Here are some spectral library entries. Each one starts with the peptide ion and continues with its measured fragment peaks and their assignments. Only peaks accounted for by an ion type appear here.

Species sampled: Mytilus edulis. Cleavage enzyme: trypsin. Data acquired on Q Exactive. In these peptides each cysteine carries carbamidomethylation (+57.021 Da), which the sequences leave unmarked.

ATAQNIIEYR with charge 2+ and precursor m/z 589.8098
84.045 / 24 (Imm-E-H2O)
86.097 / 100 (Imm-L/I)
87.055 / 10 (Imm-N)
101.071 / 22 (Imm-Q)
102.055 / 16 (Imm-E)
136.075 / 38 (Imm-Y)
145.097 / 26 (a2)
155.081 / 40 (b2-H2O)
158.092 / 8 (y1-NH3)
173.092 / 31 (b2)
175.118 / 25 (y1)
200.102 / 18 (internal AQ)
215.139 / 29 (internal IE-CO)
226.117 / 16 (b3-H2O)
243.133 / 8 (internal IE)
321.158 / 15 (y2-NH3)
338.181 / 46 (y2)
459.244 / 10 (y7-H2O 2+)
467.222 / 21 (y3)
580.306 / 54 (y4)
693.393 / 26 (y5)
790.403 / 9 (y6-NH3)
807.434 / 59 (y6)
918.461 / 14 (y7-NH3)
935.491 / 28 (y7)
1006.532 / 32 (y8)
Reliability: very high

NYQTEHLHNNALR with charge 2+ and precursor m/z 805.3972
136.075 / 15 (Imm-Y)
175.118 / 16 (y1)
250.117 / 55 (a2)
406.173 / 16 (b3)
587.327 / 28 (y5)
658.333 / 24 (y11-NH3 2+)
707.371 / 16 (y6-NH3)
724.380 / 100 (y6)
796.877 / 25 (precursor-NH3 2+)
837.471 / 75 (y7)
974.522 / 80 (y8)
1023.445 / 18 (b8)
1103.556 / 23 (y9)
1204.612 / 88 (y10)
1332.692 / 52 (y11)
Reliability: very high